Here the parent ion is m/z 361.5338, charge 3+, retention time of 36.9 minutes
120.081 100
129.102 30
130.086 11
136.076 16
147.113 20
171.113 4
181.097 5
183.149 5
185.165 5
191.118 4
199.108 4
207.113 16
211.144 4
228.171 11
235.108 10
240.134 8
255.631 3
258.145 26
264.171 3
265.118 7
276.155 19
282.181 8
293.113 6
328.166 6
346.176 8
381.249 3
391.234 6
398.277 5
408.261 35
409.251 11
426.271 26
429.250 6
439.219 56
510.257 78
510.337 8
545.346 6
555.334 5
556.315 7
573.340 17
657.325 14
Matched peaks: Imm-F at 120.081 | y1-H2O at 129.102 | y1-NH3 at 130.086 | Imm-Y at 136.076 | y1 at 147.113 | internal PT-CO at 171.113 | internal PT-H2O at 181.097 | internal PT at 199.108 | internal AY-CO at 207.113 | b2-NH3 at 211.144 | b2 at 228.171 | internal AY at 235.108 | y4²⁺ at 255.631 | y2-H2O at 258.145 | internal YE-CO at 265.118 | y2 at 276.155 | internal YE at 293.113 | internal PTF-H2O at 328.166 | internal PTF at 346.176 | a4 at 398.277 | b4-H2O at 408.261 | b4 at 426.271 | y3 at 439.219 | y4 at 510.257 | a5 at 545.346 | b5-H2O at 555.334 | b5-NH3 at 556.315 | b5 at 573.340 | y5 at 657.325
Proposed sequence: KVPTFAYEK (prob. 0.99)
Explained intensity: 89% | Cleavages seen: 6 of 8 | Organism: Homo sapiens | Measured neutral mass: 1081.580 Da | Order not shown by the fragments: K1-V2, P3-T4

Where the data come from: Sampled organism(s): Homo sapiens. Digestion was done with trypsin. The data were collected using HCD fragmentation.